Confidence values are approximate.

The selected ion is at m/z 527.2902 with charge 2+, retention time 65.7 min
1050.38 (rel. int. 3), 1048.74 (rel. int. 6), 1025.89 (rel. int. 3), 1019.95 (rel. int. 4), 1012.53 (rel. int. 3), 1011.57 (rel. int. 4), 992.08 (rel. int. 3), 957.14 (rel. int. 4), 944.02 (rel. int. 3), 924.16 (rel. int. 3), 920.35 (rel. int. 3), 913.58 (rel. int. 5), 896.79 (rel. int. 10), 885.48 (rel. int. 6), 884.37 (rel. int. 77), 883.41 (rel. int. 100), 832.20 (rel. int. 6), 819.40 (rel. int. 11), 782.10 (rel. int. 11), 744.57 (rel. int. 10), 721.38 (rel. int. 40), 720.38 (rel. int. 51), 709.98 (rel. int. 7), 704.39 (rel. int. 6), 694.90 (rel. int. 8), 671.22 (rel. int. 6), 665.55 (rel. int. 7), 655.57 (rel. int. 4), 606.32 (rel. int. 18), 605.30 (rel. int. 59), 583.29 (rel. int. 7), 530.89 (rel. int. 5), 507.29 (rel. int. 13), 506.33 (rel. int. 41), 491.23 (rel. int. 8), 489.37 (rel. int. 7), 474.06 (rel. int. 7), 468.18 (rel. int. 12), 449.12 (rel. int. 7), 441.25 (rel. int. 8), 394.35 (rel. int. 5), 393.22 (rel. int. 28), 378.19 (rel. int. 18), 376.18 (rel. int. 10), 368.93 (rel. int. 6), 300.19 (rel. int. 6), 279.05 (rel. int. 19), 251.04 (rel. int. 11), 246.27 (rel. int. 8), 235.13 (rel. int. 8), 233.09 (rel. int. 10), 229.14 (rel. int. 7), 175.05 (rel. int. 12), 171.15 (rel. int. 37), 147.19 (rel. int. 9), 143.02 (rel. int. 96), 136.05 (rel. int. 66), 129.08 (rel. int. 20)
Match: AVYDVIFAR
Estimated confidence: 99%
Chemical formula: C50H76N12O13; Precursor error: +0.3 ppm; Bonds covered: 7 of 8; Order taken from the database: A1-V2
Explained peaks: {"imm. Y": 136.05, "a2": 143.02, "b2": 171.15, "y1": 175.05, "y2-17": 229.14, "y2": 246.27, "y3-17": 376.18, "y3": 393.22, "y3 isotope": 394.35, "b4": 449.12, "y4": 506.33, "y4 isotope": 507.29, "y5": 605.30, "y5 isotope": 606.32, "y6": 720.38, "y7": 883.41}

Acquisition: The sample comes from Xenopus laevis. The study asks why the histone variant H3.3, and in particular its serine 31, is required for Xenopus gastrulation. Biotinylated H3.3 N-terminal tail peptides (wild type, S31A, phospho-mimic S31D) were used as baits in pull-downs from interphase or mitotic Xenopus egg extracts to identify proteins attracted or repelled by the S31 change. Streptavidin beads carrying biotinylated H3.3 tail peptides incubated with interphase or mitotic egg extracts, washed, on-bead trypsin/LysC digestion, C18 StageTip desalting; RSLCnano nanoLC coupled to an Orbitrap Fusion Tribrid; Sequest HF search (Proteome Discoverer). Sample conditions: material: egg extract; extract: biotinylated H3.3 N-terminal tail peptide pull-down, streptavidin beads. Proteins were subjected to digestion with trypsin. Precursor fragmentation: HCD. MS2 resolution: low (0.5 m/z tolerance).